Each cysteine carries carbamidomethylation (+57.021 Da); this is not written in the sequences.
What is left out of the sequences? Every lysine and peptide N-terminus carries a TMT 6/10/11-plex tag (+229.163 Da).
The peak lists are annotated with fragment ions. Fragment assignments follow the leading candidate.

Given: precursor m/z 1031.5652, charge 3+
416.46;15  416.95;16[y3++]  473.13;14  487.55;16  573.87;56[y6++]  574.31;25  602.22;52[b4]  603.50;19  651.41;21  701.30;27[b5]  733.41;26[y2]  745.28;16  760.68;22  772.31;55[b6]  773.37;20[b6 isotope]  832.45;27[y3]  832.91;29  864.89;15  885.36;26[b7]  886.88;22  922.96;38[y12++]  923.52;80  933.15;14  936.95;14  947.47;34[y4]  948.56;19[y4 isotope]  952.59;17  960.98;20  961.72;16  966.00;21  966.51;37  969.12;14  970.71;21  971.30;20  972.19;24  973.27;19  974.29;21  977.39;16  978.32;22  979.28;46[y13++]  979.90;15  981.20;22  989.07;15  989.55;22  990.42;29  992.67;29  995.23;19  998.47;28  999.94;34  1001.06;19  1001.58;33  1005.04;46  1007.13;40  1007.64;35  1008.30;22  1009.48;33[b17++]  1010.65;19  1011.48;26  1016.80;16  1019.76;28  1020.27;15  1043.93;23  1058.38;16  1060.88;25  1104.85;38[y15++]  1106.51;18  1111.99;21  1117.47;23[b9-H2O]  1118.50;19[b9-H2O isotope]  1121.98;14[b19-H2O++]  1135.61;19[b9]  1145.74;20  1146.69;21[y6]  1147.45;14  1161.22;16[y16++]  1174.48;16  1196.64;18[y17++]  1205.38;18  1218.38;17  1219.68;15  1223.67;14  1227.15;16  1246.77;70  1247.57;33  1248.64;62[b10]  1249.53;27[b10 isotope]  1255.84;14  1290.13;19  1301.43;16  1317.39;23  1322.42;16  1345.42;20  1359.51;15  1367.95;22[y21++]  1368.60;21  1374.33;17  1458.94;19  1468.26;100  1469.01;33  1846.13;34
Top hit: EGADVAISYLPVEEEDAQDVKK
Certainty: confident, 99%
Next best: nothing close
PTMs: only the fixed ones; Molecular formula: C128[13C]12H225N28[15N]3O46; Precursor mass error: +6.6 ppm; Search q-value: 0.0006; Protein match: Uncharacterized oxidoreductase YghA (yghA, P0AG85); Taxon: Escherichia coli; Measured neutral mass: 3091.674 Da

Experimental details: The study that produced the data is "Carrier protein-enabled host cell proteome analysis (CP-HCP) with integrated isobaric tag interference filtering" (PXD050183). The sample material stems from Escherichia coli. The sample: strain: DH5-alpha; material: cell lysate digest; medium: LB broth. Proteolysis: trypsin. Spectra were acquired by CID fragmentation; the instrument was Orbitrap Fusion. Fragment tolerance: 0.5 m/z.